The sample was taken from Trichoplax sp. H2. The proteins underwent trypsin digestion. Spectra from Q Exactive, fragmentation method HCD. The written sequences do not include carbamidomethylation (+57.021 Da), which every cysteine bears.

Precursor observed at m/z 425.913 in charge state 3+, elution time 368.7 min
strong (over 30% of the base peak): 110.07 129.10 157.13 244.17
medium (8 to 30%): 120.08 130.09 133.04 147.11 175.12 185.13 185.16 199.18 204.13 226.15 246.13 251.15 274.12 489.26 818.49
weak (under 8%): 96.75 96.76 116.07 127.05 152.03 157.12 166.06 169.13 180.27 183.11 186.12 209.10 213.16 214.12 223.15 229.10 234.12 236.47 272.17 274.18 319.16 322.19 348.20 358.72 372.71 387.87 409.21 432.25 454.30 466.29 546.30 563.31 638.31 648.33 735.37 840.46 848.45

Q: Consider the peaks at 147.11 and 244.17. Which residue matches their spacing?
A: The separation is 97.06, consistent with proline (P) at residue mass 97.05.

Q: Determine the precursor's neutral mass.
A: In daltons, 1274.717, from (m/z − 1.00728) × 3.

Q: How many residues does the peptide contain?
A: Its length is 11 residues.

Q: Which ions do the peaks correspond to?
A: 147.11 is y1 +K; 244.17 is y2 +P; 454.30 is y4 +PI; 818.49 is y7 +LNH; 466.29 is y8²⁺ +L; 546.30 is y9²⁺ +C; 185.13 is b2 +AI; 129.10 is y1-H2O; 130.09 is y1-NH3; 226.15 is y2-H2O; 157.13 is a2; 246.13 is internal IC-CO; 274.12 is internal IC; 348.20 is internal HPI; 110.07 is immonium H; 133.04 is immonium C(cam)

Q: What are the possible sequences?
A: AICLLNHPIPK
Assignment confidence: strong, 95%
Other possibilities: none in contention

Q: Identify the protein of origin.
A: Rab GDP dissociation inhibitor (TRIADDRAFT_35792, B3RUT3, Trichoplax adhaerens), residues 299 to 309.